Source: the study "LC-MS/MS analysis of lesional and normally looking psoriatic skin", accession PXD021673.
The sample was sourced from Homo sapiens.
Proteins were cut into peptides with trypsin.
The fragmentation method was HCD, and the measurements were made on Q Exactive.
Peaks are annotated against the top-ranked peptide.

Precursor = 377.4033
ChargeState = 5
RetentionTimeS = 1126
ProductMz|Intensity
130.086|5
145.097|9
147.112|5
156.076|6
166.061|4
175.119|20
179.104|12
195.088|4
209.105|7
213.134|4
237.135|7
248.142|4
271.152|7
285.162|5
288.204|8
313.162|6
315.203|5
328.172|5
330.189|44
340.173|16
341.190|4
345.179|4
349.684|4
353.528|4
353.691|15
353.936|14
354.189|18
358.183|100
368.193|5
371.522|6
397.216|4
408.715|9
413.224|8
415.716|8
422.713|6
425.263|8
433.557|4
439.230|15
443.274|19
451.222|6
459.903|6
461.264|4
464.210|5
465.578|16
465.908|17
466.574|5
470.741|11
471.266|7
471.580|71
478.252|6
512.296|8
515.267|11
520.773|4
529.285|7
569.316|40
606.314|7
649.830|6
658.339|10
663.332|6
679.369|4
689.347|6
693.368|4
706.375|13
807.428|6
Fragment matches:
- 175.119: y1
- 288.204: y2
- 425.263: y3
- 213.134: y3^2+
- 512.296: y4
- 569.316: y5
- 285.162: y5^2+
- 706.375: y6
- 353.691: y6^2+
- 807.428: y7
- 658.339: y11^2+
- 439.230: y11^3+
- 471.580: y12^3+
- 271.152: b3
- 358.183: b4
- 471.266: b5
- 689.347: y6-NH3
- 345.179: y6-NH3^2+
- 606.314: y10-NH3^2+
- 649.830: y11-NH3^2+
- 340.173: b4-H2O
- 330.189: a4
- 443.274: a5
- 195.088: int HG
- 478.252: int PSRH
ID: RGGSLPSRHQTHGSHLR (prob. 0.99)
PTMs: none
Monoisotopic mass: 1881.9783 Da
Precursor mass error: +1.0 ppm
Bonds covered: 11 of 16
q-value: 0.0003
From protein: Basement membrane-specific heparan sulfate proteoglycan core protein (HSPG2, P98160)
Location: 2666-2682
Species: Homo sapiens
Measured neutral mass: 1881.980 Da
Residues whose order the peaks leave open: R1-G3, S7-Q10